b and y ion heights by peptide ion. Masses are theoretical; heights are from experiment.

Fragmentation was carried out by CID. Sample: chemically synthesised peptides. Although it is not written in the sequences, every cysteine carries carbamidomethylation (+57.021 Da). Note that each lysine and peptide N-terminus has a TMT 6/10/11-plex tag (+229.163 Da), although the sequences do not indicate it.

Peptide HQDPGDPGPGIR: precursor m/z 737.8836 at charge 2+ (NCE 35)
367.229|1(b1) 495.288|1(b2) 596.352|100(y6) 610.315|33(b3) 865.453|21(y9) 879.416|78(b6)

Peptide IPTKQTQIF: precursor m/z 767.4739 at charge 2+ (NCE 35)
343.254|41(b1) 449.810|3(b4 2+) 513.839|10(b5 2+) 541.355|1(b3) 564.363|12(b6 2+) 596.350|7(y8 2+) 628.392|66(b7 2+) 684.934|60(b8 2+)
898.613|2(b4) 993.593|3(y6) 1026.671|15(b5) 1094.641|1(y7) 1127.719|2(b6) 1191.693|100(y8)

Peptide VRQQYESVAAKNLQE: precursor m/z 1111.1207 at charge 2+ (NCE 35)
329.239|1(b1) 485.340|4(b2) 613.398|3(b3) 741.457|4(b4) 860.001|23(b11 2+) 860.504|27(y5) 868.954|8(y13 2+) 904.520|6(b5)
917.023|76(b12 2+) 931.541|16(y6) 947.005|4(y14 2+) 973.565|41(b13 2+) 1002.578|20(y7) 1033.563|40(b6) 1037.594|100(b14 2+) 1101.646|2(y8)
1120.595|3(b7) 1188.679|21(y9) 1219.663|11(b8) 1290.700|13(b9) 1317.721|4(y10) 1361.737|11(b10) 1480.785|4(y11) 1608.843|1(y12)
1718.995|3(b11) 1736.902|3(y13) 1893.003|1(y14)

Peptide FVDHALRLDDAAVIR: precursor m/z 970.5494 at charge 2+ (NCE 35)
377.239|4(b1) 476.307|2(b2) 529.346|82(y5) 591.334|44(b3) 644.373|38(y6) 648.867|2(b9 2+) 675.386|100(y12 2+) 706.380|13(b10 2+)
728.393|2(b4) 732.900|4(y13 2+) 741.899|1(b11 2+) 759.400|4(y7) 777.417|10(b12 2+) 799.430|4(b5) 826.952|14(b13 2+) 872.484|5(y8)
883.494|15(b14 2+) 912.514|4(b6) 1068.615|2(b7) 1181.699|1(b8) 1296.726|31(b9) 1349.765|18(y12) 1411.753|52(b10) 1652.896|1(b13)
1765.980|5(b14)

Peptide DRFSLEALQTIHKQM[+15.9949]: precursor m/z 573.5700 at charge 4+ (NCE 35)
345.197|9(b1) 394.718|27(y4 2+) 489.266|27(b6 2+) 524.785|55(b7 2+) 547.637|27(b12 3+) 548.638|27(y12 3+) 581.327|36(b8 2+) 622.355|9(y8 2+)
645.356|73(b9 2+) 649.694|9(y14 3+) 651.370|27(y3) 657.874|27(y9 2+) 666.723|36(b13 3+) 695.880|100(b10 2+) 709.409|9(b14 3+) 752.422|36(b11 2+)
788.429|27(y4)